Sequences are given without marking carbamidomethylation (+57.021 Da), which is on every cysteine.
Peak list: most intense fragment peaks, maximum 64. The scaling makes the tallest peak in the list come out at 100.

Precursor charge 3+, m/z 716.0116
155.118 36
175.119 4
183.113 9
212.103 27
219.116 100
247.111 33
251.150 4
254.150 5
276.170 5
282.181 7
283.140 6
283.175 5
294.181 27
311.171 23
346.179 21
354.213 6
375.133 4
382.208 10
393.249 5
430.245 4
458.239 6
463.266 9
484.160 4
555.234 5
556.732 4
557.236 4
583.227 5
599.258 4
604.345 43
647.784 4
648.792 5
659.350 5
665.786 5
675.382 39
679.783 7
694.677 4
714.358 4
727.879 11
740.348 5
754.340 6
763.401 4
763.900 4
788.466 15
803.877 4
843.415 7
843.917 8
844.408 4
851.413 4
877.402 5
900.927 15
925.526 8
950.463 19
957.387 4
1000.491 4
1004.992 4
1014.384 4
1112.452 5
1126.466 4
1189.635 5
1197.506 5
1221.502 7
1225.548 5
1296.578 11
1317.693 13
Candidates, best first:
1. M[Oxidation]VVDCAHGATYHIAPNVFK (0.99)
Elemental formula: C95H144N26O27S2
Calculated mass: 2145.0136 Da
Intensity explained: 77%
Bonds covered: 14 of 18
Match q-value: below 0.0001
Order not fixed by the main ion series: M1-V2, G8-A9, T10-Y11, F18-K19
Identified fragments: b2-CH4SO = 183.113, internal-PN = 212.103, a2 = 219.116, b2 = 247.111, internal-HI = 251.150, y4++ = 254.150, y2-H2O = 276.170, b3-CH4SO = 282.181, internal-APN = 283.140, y2 = 294.181, internal-PNV = 311.171, b3 = 346.179, internal-VDC = 375.133, internal-APNV = 382.208, y3 = 393.249, internal-PNVF = 458.239, y8++ = 463.266, internal-DCAH = 484.160, b5-CH4SO = 557.236, y5 = 604.345, y12++ = 659.350, y6 = 675.382, b12++ = 679.783, p-CH4SO+++ = 694.677, y13++ = 727.879, y14++ = 763.401, y14++ iso1 = 763.900, y7 = 788.466, y15++ = 843.415, y15++ iso1 = 843.917, y16++ = 900.927, y8 = 925.526, y17++ = 950.463, b9 = 957.387, y10 = 1189.635, b11 = 1221.502, y12 = 1317.693

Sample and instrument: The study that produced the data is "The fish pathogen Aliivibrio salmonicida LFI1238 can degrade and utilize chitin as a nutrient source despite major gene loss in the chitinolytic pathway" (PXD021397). The sample derives from Aliivibrio salmonicida LFI1238. The sample: strain: LFI1238; medium: minimal medium with 1% beta-chitin as sole carbon source; time: mid-exponential phase. The proteins had been digested by trypsin. Fragmentation was carried out by HCD, with Q Exactive as the instrument.